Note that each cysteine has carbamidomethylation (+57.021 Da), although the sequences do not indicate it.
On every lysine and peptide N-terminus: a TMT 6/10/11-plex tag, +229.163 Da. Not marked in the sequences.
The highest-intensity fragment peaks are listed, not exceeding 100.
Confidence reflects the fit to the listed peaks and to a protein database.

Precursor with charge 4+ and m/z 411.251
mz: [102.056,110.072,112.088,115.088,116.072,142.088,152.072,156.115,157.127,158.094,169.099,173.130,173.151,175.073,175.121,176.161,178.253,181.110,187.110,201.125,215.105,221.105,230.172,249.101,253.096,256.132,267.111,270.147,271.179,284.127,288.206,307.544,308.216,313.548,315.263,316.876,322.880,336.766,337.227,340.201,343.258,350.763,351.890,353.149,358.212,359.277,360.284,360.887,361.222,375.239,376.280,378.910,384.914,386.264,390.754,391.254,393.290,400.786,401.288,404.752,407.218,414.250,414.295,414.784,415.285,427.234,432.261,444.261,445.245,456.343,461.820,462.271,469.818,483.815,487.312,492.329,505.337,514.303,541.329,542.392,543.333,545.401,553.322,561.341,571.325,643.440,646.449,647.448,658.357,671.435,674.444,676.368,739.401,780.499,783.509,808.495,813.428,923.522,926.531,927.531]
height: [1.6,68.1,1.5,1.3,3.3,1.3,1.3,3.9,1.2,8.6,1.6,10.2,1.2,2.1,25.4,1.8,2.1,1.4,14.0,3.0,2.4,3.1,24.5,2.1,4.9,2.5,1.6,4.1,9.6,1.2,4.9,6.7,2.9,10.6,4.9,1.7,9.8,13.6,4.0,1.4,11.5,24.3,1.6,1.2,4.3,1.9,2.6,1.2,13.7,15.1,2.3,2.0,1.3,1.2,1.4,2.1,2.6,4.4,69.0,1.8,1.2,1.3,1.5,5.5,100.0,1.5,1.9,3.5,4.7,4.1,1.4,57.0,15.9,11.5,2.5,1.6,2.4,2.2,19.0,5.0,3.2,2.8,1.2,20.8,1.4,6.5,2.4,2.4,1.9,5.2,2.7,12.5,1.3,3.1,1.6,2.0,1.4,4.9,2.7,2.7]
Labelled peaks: 175.12 = y_1 | 288.21 = y_2 | 375.24 = y_3 | 462.27 = y_4 | 561.34 = y_5 | 676.37 = y_6 | 813.43 = y_7 | 407.22 = y_7²⁺ | 343.26 = b_1 | 350.76 = b_2²⁺ | 415.29 = b_3²⁺ | 483.82 = b_4²⁺ | 322.88 = b_4³⁺ | 541.33 = b_5²⁺ | 361.22 = b_5³⁺ | 158.09 = y_1-NH3 | 271.18 = y_2-NH3 | 358.21 = y_3-NH3 | 444.26 = y_4-H2O | 445.25 = y_4-NH3 | 543.33 = y_5-H2O | 658.36 = y_6-H2O | 315.26 = a_1 | 169.10 = int VS-H2O | 173.13 = int SI-CO | 175.07 = int SS | 187.11 = int VS | 201.13 = int SI | 215.11 = int DV | 249.10 = int EH-H2O | 253.10 = int HD | 267.11 = int EH | 487.31 = int KE | 739.40 = int KEHD | 102.06 = imm(E) | 110.07 = imm(H) | 112.09 = imm(R-NH3) | 230.17 = tag ion
Possible identities:
- LKEHDVSSIR, 99%
Mods: only the fixed ones
Molecular formula: C66[13C]8H126N18[15N]2O21
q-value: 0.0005
Taxon: Desulfitobacterium hafniense
Residues the ladder does not order: none

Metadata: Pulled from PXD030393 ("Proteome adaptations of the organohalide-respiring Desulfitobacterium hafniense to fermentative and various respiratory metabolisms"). The sample was obtained from Desulfitobacterium hafniense DCB-2. Protease used: trypsin. Instrument used: Orbitrap Fusion Lumos. Fragmentation used: HCD.